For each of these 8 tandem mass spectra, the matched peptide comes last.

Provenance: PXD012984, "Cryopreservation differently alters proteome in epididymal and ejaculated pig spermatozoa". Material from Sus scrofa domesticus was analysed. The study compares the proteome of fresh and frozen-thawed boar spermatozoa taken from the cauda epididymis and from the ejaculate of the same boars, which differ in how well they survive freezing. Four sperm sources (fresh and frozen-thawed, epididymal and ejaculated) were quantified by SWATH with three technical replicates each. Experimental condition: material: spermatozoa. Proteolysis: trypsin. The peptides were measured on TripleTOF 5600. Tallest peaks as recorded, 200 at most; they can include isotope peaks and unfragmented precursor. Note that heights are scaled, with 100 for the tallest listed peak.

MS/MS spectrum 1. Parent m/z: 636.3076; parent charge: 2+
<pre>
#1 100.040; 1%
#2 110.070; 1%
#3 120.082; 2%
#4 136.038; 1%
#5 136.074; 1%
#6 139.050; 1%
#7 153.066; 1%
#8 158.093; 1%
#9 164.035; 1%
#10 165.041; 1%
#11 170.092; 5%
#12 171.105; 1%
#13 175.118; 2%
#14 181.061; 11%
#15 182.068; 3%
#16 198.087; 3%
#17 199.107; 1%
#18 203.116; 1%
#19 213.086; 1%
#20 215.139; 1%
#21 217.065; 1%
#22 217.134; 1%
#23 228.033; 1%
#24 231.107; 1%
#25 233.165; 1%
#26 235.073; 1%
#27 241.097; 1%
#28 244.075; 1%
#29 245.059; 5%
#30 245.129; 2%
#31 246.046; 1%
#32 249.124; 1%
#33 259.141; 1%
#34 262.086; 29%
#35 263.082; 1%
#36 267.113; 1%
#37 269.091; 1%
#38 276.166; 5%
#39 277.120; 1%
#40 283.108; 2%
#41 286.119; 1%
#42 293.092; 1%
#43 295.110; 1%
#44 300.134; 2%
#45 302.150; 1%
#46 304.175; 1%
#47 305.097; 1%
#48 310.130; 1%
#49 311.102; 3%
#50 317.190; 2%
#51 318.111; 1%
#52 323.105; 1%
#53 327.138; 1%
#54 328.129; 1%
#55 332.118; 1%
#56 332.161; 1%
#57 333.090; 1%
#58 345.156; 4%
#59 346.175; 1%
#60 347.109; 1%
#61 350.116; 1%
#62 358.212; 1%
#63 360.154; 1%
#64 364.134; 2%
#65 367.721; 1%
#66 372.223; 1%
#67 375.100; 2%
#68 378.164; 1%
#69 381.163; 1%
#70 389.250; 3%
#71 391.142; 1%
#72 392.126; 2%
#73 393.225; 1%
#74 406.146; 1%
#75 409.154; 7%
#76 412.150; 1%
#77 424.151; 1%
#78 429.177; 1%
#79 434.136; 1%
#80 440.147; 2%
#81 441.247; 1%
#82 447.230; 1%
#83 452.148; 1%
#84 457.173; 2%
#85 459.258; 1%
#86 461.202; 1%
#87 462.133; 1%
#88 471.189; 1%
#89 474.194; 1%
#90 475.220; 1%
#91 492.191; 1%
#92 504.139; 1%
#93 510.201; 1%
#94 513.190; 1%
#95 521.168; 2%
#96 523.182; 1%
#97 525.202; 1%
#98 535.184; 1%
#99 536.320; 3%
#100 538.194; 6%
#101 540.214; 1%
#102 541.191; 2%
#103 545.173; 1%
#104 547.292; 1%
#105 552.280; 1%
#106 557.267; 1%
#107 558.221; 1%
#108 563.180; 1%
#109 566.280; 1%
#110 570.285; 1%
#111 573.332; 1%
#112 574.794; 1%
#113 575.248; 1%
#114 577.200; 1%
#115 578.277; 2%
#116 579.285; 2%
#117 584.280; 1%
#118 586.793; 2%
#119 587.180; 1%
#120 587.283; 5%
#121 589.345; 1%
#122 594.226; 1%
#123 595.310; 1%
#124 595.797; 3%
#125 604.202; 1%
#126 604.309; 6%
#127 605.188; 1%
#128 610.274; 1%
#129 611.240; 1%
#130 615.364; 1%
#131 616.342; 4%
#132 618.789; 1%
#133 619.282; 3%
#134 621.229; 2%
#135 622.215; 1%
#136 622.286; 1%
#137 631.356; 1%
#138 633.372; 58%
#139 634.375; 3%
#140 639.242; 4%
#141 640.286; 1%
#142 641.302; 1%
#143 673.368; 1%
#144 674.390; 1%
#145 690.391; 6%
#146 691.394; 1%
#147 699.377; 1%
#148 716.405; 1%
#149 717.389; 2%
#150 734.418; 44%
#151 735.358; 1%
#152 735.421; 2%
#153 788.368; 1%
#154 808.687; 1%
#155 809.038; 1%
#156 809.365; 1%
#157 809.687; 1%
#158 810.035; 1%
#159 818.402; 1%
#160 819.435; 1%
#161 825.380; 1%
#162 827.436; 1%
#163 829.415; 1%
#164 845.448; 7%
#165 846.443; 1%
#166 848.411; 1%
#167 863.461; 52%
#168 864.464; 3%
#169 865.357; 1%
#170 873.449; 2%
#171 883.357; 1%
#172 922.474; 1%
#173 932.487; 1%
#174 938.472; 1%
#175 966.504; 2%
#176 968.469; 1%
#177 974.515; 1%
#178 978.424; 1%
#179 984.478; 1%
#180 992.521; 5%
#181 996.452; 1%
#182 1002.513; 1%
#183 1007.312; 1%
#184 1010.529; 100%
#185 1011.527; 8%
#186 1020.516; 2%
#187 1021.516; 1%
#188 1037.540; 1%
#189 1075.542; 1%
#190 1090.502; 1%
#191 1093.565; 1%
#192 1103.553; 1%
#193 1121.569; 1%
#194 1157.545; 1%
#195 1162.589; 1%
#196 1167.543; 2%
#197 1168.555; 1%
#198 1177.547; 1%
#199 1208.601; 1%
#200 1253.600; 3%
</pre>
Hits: {"NM[Oxidation]FETPFLTR": "99%"}
Identified fragments:
120.08	immonium F
158.09	y1-NH3
175.12	y1
198.09	b2-CH4SO
199.11	int. TP
215.14	int. LT
217.13	int. PF-CO
244.08	b2-H2O
245.06	b2-NH3
245.13	int. PF
249.12	int. FE-CO
259.14	y2-NH3
262.09	b2
267.11	int. M[Oxidation]F-CO
276.17	y2
277.12	int. FE
295.11	int. M[Oxidation]F
317.19	y5++
345.16	b3-CH4SO
346.18	int. TPF
358.21	int. PFL
360.15	int. FET-H2O
372.22	y3-NH3
378.16	int. FET
381.16	a3
389.25	y3
391.14	b3-H2O
392.13	b3-NH3
406.15	int. M[Oxidation]FE-H2O
409.15	b3
424.15	int. M[Oxidation]FE
459.26	int. TPFL
474.19	b4-CH4SO
475.22	int. FETP
510.20	a4
521.17	b4-NH3
525.20	int. M[Oxidation]FET
536.32	y4
538.19	b4
570.29	y9-H2O++
575.25	b5-CH4SO
579.29	y9++
604.31	precursor-CH4SO++
615.36	y5-H2O
616.34	y5-NH3
621.23	b5-H2O
622.22	b5-NH3
633.37	y5
634.38	y5 13C
639.24	b5
716.41	y6-H2O
717.39	y6-NH3
734.42	y6
735.42	y6 13C
845.45	y7-H2O
863.46	y7
864.46	y7 13C
865.36	b7-H2O
883.36	b7
992.52	y8-H2O
996.45	b8
1010.53	y8
1011.53	y8 13C
1093.57	y9-CH4SO

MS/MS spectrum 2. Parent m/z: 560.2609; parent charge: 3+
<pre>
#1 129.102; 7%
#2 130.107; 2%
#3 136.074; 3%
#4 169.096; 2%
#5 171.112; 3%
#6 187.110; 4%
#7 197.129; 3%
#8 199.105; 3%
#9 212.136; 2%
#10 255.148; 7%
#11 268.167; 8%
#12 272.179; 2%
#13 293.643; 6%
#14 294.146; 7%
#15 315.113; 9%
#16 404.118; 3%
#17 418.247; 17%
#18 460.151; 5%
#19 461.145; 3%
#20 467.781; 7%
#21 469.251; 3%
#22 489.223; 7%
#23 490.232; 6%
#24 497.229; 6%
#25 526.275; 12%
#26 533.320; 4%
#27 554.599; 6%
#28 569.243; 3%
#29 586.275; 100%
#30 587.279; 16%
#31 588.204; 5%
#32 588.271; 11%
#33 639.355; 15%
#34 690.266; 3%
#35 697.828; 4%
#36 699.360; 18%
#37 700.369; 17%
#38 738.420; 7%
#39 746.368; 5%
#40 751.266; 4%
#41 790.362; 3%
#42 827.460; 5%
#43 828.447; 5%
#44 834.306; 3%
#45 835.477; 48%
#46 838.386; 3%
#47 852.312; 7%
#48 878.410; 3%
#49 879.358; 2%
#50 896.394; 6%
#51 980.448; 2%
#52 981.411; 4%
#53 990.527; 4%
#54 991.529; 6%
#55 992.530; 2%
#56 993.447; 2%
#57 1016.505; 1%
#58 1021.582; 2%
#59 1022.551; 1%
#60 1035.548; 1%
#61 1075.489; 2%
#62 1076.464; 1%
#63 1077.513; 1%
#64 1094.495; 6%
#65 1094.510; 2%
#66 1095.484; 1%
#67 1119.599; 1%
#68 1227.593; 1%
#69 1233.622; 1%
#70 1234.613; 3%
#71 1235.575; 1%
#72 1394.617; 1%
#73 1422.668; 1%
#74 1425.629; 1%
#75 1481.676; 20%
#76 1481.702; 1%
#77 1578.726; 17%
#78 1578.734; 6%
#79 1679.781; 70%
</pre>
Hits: {"TPSC[Carbamidomethyl]DQYKLPGC[Carbamidomethyl]PR": "99%"}
Identified fragments:
136.07	immonium Y
171.11	a2
199.11	b2
255.15	y2-NH3
268.17	int. LPG
293.64	y5++
315.11	int. PGC[Carbamidomethyl]
460.15	int. PSC[Carbamidomethyl]D
489.22	y4
569.24	y5-NH3
586.28	y5
587.28	y5 13C
588.20	int. PSC[Carbamidomethyl]DQ
699.36	y6
751.27	int. PSC[Carbamidomethyl]DQY
827.46	y7
834.31	b7-H2O
852.31	b7
990.53	y8
1075.49	b9-H2O
1076.46	b9-NH3
1233.62	y10

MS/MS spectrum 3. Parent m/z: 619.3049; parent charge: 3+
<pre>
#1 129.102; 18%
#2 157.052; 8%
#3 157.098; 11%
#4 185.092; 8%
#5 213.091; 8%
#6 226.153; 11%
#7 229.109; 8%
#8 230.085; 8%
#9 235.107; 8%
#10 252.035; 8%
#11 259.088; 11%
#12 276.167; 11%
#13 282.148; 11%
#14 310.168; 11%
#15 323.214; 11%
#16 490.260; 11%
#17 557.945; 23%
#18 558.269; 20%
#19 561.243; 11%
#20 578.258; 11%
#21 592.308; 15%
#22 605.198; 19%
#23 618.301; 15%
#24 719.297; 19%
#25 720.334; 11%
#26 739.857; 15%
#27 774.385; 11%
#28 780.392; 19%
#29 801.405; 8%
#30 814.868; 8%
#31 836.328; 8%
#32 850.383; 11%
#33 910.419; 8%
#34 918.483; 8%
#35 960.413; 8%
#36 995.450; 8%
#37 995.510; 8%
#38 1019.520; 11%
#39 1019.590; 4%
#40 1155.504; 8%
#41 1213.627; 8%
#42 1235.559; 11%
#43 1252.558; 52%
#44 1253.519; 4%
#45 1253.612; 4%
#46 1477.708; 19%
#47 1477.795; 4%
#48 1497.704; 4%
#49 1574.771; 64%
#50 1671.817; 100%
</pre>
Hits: {"SPPPPKPC[Carbamidomethyl]SGAVEETFR": "90%"}
Identified fragments:
157.10	a2
185.09	b2
282.15	b3
557.95	y15+++
578.26	y10++
780.39	y6
1155.50	y10
1235.56	y11-NH3
1252.56	y11
1477.71	y13
1574.77	y14
1671.82	y15

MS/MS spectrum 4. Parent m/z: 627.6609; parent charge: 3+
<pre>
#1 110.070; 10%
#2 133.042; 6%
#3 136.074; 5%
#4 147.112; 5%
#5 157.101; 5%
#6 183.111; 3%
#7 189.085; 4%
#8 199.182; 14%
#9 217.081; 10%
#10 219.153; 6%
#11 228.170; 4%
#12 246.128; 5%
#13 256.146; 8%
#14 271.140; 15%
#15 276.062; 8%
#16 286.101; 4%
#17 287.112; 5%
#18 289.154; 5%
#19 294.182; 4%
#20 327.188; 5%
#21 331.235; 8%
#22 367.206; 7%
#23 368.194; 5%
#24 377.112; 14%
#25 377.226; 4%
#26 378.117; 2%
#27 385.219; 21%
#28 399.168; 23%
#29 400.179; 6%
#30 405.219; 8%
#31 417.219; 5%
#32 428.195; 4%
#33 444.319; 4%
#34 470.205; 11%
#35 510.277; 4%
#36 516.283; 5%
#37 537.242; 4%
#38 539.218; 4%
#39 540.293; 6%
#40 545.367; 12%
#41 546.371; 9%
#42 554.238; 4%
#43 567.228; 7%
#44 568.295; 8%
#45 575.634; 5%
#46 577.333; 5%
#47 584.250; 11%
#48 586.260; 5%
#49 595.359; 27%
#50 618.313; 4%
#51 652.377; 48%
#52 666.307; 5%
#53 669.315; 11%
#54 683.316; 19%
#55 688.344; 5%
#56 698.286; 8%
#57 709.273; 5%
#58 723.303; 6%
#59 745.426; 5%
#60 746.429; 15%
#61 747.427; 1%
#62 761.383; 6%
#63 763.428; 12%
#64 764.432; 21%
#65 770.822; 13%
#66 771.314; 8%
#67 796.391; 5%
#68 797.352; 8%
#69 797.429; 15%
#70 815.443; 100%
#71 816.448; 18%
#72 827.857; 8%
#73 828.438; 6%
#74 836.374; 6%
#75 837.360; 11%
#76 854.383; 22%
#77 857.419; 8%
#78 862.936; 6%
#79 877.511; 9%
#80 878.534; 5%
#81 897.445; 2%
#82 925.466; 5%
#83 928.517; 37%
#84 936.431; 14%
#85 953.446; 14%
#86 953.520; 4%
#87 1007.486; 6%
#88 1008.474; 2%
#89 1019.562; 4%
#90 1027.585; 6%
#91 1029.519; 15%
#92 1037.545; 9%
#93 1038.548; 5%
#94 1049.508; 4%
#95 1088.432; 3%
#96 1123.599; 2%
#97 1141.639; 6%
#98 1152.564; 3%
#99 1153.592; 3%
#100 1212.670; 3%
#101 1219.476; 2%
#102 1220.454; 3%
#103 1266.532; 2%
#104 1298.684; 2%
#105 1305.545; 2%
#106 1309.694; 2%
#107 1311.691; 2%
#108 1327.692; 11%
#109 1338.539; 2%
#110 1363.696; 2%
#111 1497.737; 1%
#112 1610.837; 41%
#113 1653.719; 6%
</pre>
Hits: {"VGNPWDANVLYGPLHTK": "99%"}
Identified fragments:
110.07	immonium H
136.07	immonium Y
147.11	y1
271.14	b3
367.21	y3-H2O
368.19	b4
385.22	y3
399.17	int. PWD
400.18	int. DANV
470.21	int. PWDA
537.24	b5-NH3
595.36	y5
652.38	y6
683.32	int. PWDANV
723.30	b7-NH3
797.43	y7-H2O
815.44	y7
816.45	y7 13C
836.37	b8-H2O
837.36	b8-NH3
854.38	b8
862.94	y15++
928.52	y8
936.43	b9-NH3
953.45	b9
1027.59	y9
1049.51	b10-NH3
1141.64	y10
1212.67	y11
1309.69	y12-H2O
1327.69	y12
1610.84	y14

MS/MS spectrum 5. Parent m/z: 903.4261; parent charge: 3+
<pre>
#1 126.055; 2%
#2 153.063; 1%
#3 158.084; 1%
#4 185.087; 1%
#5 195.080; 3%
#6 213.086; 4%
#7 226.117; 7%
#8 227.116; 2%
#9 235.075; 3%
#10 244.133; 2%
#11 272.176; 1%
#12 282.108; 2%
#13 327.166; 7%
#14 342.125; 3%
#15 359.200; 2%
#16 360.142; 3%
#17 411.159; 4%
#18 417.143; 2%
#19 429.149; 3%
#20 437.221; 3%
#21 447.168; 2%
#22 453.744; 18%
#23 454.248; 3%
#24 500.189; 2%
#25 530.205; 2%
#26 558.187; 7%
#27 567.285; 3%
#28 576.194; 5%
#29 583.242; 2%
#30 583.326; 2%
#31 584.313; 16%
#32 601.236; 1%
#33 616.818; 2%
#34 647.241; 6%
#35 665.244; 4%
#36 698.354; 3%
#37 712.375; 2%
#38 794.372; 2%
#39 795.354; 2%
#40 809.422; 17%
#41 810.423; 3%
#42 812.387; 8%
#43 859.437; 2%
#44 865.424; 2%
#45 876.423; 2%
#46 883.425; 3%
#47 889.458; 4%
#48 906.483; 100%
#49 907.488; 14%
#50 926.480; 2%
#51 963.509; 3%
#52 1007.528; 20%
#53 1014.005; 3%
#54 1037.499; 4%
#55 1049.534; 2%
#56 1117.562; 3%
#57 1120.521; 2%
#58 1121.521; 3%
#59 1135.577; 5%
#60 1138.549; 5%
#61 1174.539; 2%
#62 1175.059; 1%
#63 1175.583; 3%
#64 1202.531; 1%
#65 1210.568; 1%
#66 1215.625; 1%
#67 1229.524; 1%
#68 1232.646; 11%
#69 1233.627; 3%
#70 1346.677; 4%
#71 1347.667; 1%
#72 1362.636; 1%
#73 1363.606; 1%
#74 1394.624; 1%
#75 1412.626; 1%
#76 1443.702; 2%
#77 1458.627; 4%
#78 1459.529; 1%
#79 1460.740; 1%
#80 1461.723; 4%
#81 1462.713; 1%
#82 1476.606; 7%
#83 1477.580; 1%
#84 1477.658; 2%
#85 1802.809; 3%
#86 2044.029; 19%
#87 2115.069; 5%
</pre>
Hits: {"ETESM[Oxidation]APQTQKDNPQTPPQPQSPR": "99%"}
Species: Sus scrofa
Identified fragments:
213.09	b2-H2O
226.12	int. PQ
235.08	int. SM[Oxidation]
244.13	y4++
272.18	y2
327.17	int. PQT
342.13	b3-H2O
359.20	y3
360.14	b3
447.17	b4
453.74	y8++
454.25	y8++ 13C
567.29	y5-NH3
576.19	b5-H2O
584.31	y5
616.82	y11++
647.24	b6-H2O
665.24	b6
712.38	y6
809.42	y7
810.42	y7 13C
859.44	y15++
889.46	y8-NH3
906.48	y8
907.49	y8 13C
1007.53	y9
1014.01	y18-NH3++
1049.53	y19-NH3++
1117.56	y10-H2O
1135.58	y10
1175.06	y21++
1215.63	y11-NH3
1229.52	b11-H2O
1232.65	y11
1346.68	y12
1412.63	b13-CH4SO
1443.70	y13-H2O
1458.63	b13-H2O
1461.72	y13
1476.61	b13
1802.81	b16
2044.03	y18
2115.07	y19

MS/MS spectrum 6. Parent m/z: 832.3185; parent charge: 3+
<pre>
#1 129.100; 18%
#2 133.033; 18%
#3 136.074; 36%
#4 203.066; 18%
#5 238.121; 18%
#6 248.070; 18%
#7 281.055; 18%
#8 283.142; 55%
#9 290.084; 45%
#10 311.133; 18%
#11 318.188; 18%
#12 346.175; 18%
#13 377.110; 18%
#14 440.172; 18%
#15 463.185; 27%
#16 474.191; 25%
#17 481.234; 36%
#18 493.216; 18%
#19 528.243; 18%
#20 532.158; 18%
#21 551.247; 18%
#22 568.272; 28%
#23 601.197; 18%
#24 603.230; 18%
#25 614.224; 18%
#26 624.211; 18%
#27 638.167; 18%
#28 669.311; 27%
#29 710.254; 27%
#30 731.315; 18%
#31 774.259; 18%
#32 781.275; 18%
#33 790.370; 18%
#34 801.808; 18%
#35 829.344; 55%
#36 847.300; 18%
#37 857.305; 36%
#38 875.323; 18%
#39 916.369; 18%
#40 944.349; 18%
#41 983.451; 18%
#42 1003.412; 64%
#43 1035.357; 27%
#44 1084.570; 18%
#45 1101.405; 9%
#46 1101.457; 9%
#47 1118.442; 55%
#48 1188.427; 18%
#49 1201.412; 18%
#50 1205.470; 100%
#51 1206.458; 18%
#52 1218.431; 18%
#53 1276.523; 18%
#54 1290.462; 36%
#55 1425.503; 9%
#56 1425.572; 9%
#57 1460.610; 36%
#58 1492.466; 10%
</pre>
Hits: {"YFSTSC[Carbamidomethyl]EC[Carbamidomethyl]PSASDSSC[Carbamidomethyl]TSYNGK": "99%"}
Identified fragments:
129.10	y1-H2O
136.07	immonium Y
203.07	int. SD
248.07	int. SC[Carbamidomethyl]
283.14	a2
311.13	b2
377.11	int. SC[Carbamidomethyl]E
481.23	y4
493.22	y9-H2O++
551.25	y5-NH3
568.27	y5
603.23	y11++
669.31	y6
801.81	y15-H2O++
829.34	y7
857.31	b7-H2O
875.32	b7
916.37	y8
1003.41	y9
1035.36	b8
1101.41	y10-NH3
1118.44	y10
1188.43	y11-NH3
1201.41	b10-H2O
1205.47	y11
1276.52	y12
1290.46	b11
1460.61	y14

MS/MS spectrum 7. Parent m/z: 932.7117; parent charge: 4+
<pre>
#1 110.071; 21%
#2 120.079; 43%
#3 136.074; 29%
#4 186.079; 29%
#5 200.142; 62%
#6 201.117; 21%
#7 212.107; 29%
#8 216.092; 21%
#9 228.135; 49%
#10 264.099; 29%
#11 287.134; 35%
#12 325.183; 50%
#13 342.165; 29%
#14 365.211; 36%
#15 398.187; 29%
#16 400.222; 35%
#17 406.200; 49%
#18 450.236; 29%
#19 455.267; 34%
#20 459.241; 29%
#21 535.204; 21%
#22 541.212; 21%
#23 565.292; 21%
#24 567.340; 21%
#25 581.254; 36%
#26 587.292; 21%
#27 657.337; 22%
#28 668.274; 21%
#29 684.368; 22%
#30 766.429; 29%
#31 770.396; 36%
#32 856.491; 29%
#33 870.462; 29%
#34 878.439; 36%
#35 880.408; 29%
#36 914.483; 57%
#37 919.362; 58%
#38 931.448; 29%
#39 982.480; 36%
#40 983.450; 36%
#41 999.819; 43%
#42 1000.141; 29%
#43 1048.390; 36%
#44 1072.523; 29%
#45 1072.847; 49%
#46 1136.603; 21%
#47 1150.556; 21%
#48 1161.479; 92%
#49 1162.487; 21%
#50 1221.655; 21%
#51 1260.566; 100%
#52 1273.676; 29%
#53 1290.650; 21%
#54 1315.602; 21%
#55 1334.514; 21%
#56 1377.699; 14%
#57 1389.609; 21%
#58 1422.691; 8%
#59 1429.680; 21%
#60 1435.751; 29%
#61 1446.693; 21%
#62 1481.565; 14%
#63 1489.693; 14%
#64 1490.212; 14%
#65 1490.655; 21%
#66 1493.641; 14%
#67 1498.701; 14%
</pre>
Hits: {"LSQALGNVTVVQKGEQDVISDGTQVLEC[Carbamidomethyl]SHEGSSR": "90%"}
Identified fragments:
110.07	immonium H
287.13	int. SQA
400.22	b4
406.20	y4
581.25	y10++
684.37	b7
919.36	y8
982.48	y27+++
1072.52	y30+++
1161.48	y10
1162.49	y10 13C
1260.57	y11
1422.69	y26++
1489.69	y13

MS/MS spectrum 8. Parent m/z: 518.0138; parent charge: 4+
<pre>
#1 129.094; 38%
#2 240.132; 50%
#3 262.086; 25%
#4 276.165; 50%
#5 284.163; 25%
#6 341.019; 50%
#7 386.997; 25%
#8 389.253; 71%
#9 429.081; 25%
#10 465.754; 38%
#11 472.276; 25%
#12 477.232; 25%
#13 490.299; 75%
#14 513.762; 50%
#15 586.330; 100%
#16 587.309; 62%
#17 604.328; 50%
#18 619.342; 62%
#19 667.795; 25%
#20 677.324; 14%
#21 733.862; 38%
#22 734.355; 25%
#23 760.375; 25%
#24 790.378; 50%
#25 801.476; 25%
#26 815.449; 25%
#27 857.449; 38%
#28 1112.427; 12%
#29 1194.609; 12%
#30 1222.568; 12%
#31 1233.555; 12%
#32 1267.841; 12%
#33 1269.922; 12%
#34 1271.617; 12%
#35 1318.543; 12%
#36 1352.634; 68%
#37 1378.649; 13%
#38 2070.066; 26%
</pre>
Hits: {"LKTEKQM[Oxidation]TC[Carbamidomethyl]TDINTLTR": "90%"}
Identified fragments:
262.09	int. TC[Carbamidomethyl]
276.17	y2
389.25	y3
472.28	b4
490.30	y4
513.76	precursor-NH3++++
586.33	y5-H2O
587.31	y5-NH3
667.80	b11-H2O++
790.38	b13++
857.45	b7-H2O
1352.63	b11